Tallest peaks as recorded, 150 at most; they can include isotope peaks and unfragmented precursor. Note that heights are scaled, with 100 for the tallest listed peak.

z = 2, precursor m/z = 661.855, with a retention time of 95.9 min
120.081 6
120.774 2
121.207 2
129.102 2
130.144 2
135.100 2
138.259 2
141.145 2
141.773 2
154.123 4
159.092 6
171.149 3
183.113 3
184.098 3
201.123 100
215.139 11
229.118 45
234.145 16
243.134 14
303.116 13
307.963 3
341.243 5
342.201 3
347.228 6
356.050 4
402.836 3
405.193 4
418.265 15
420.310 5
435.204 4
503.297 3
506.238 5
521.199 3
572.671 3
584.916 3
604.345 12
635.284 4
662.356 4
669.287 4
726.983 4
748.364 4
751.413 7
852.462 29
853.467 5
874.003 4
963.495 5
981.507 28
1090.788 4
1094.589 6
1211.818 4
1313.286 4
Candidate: DIIETFWALSK
Posterior probability: 0.99
Modified residues: none; Molecular formula: C63H95N13O18; Matched intensity: 75%; Bonds covered: 8 of 10; Precursor neutral mass: 1321.695 Da; Order taken from the database: D1-I2, S10-K11
Annotated peaks:
201.123,a2+
229.118,b2+
852.462,y7+
981.507,y8+
234.145,y2+
418.265,y4+
243.134,internal IE
604.345,y5+
215.139,internal IE-CO
751.413,y6+
1094.589,y9+
120.081,immonium F
159.092,immonium W
347.228,y3+
506.238,internal TFWA
853.467,y7+ isotope
963.495,y8-H2O+
435.204,internal TFW
405.193,internal FWA
342.201,b3+
129.102,y1-H2O+

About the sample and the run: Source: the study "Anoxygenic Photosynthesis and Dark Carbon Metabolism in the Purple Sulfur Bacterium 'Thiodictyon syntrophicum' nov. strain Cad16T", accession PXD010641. The specimen is from Candidatus Thiodictyon syntrophicum str. Cad16. Purple sulfur bacterium str. Cad16T cultures were incubated in dialysis bags in the Lake Cadagno chemocline for three months. Samples were taken during day (light) and night (dark) to compare the proteome by label-free quantitative proteomics. Cell pellets lysed in sodium deoxycholate, sonicated, digested with iST kit; nanoLC C18 column, Q Exactive DDA, label-free quantification with MaxQuant. The sample: strain: Cad16T; genome: GCA_002813775.1; material: cells from in situ dialysis bag culture; medium: autotrophic Pfennig's medium II; setting: Lake Cadagno chemocline, in situ. Protein digestion was performed with trypsin. These are HCD spectra acquired on Q Exactive.